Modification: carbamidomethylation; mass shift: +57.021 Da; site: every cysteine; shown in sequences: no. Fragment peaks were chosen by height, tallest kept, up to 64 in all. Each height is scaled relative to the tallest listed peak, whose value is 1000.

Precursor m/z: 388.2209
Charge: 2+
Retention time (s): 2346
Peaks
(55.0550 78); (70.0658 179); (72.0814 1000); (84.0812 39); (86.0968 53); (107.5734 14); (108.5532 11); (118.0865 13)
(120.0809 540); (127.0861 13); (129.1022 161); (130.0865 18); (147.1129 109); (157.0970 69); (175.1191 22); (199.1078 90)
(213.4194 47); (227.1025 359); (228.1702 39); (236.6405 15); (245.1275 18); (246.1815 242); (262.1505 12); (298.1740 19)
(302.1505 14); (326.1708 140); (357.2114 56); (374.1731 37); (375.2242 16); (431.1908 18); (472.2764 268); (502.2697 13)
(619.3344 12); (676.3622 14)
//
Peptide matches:
  VGFPEVK, probability 99%
Calculated monoisotopic mass: 774.4276 Da
Mass error: -0.4 ppm
Precursor neutral mass: 774.427 Da
Residues whose order the peaks leave open: none
Interpreted peaks: 72.0814 V immonium | 120.0809 F immonium | 227.1025 int(PE) | 472.2764 y(4) | 246.1815 y(2) | 70.0658 P immonium | 129.1022 a(2) | 326.1708 int(PEV) | 147.1129 y(1) | 199.1078 int(PE-CO) | 157.0970 b(2) | 357.2114 y(3)-H2O | 228.1702 y(2)-H2O | 84.0812 K-NH3 immonium | 374.1731 int(FPE) | 431.1908 int(GFPE) | 245.1275 int(FP) | 130.0865 y(1)-NH3 | 375.2242 y(3) | 236.6405 y(4)++ | 676.3622 y(6) | 302.1505 int(GFP)

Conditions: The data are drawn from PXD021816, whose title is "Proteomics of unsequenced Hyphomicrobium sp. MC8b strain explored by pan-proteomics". The sample was sourced from Hyphomicrobium sp. MC8b. The digestion used trypsin. MS used: Q Exactive HF.